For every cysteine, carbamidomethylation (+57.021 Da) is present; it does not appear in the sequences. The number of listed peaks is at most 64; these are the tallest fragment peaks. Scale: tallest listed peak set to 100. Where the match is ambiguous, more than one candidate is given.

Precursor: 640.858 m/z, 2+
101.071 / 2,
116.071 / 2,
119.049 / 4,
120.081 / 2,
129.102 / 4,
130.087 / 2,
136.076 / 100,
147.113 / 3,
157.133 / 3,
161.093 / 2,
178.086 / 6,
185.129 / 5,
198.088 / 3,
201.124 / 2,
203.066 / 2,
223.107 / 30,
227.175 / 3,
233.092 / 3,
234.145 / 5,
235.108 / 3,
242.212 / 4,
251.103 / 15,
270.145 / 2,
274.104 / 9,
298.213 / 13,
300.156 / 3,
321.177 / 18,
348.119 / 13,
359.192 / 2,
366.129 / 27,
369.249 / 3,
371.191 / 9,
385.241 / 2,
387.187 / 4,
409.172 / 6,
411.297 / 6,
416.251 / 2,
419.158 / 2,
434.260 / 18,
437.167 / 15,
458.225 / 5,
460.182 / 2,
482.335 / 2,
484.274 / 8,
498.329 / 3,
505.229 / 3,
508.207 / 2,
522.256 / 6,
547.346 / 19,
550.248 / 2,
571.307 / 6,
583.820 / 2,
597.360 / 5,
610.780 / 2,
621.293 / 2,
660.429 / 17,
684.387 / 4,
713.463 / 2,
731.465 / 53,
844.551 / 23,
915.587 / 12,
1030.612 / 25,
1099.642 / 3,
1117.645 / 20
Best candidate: YSDAIAIILSSK
Certainty: 0.99
Other possibilities: none in contention
PTMs: none | Calculated mass: 1279.7024 Da | Backbone bonds with an ion: 11 of 11 | Observed mass: 1279.701 Da | Residues the ladder does not order: none
Assignments:
m/z 136.076: imm. Y
m/z 731.465: y7
m/z 223.107: a2
m/z 366.129: b3
m/z 1030.612: y10
m/z 844.551: y8
m/z 1117.645: y11
m/z 547.346: y5
m/z 321.177: y3
m/z 434.260: y4
m/z 660.429: y6
m/z 251.103: b2
m/z 437.167: b4
m/z 298.213: int. IAI
m/z 348.119: b3-H2O
m/z 915.587: y9
m/z 274.104: int. SDA
m/z 371.191: int. DAIA
m/z 409.172: a4
m/z 522.256: a5
m/z 411.297: int. IAII
m/z 234.145: y2
m/z 185.129: int. AI
m/z 129.102: y1-H2O
m/z 387.187: int. SDAI
m/z 300.156: int. DAI
m/z 147.113: y1
m/z 369.249: int. AIAI
m/z 1099.642: y11-H2O
m/z 227.175: int. II
m/z 157.133: int. AI-CO
m/z 233.092: b2-H2O
m/z 201.124: int. LS
m/z 621.293: b6
m/z 130.087: y1-NH3
m/z 203.066: int. SD
m/z 550.248: b5
m/z 416.251: y4-H2O
m/z 419.158: b4-H2O

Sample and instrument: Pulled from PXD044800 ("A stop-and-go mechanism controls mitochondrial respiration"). The analysed material came from Saccharomyces cerevisiae. Cleavage enzyme: trypsin. The mass spectrometer was Orbitrap Exploris 480.